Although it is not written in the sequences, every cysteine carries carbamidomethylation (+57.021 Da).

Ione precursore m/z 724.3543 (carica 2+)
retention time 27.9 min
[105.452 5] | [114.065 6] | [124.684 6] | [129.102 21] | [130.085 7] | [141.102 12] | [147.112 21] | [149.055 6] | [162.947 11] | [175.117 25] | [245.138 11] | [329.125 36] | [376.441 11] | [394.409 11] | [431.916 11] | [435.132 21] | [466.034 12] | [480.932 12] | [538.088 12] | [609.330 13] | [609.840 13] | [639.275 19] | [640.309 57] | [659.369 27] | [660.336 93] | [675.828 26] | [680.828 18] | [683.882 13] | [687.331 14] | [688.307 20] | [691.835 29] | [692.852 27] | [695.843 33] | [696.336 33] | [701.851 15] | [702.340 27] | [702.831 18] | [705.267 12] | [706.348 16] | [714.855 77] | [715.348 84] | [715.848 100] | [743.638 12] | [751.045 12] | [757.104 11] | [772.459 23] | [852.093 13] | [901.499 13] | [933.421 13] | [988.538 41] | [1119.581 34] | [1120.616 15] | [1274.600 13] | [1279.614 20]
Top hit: PACMSEIKNLER
Probability correct: 99%
Chemical formula: C59H102N18O20S2 | Theoretical neutral mass: 1446.6959 Da | Intensity explained: 37% | Measured neutral mass: 1446.694 Da | Stretches of unproven order: I7-E11
Explained peaks: 141.102 a2, 175.117 y1, 329.125 b3, 640.309 y10²⁺, 675.828 y11²⁺, 715.348 p-H2O²⁺, 715.848 p-NH3²⁺, 772.459 y6, 901.499 y7, 988.538 y8, 1119.581 y9, 1279.614 y10

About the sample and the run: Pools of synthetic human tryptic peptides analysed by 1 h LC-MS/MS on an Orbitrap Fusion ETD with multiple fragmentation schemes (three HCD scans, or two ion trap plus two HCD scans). Fragment ions were generated by HCD. Origin: chemical peptide synthesis.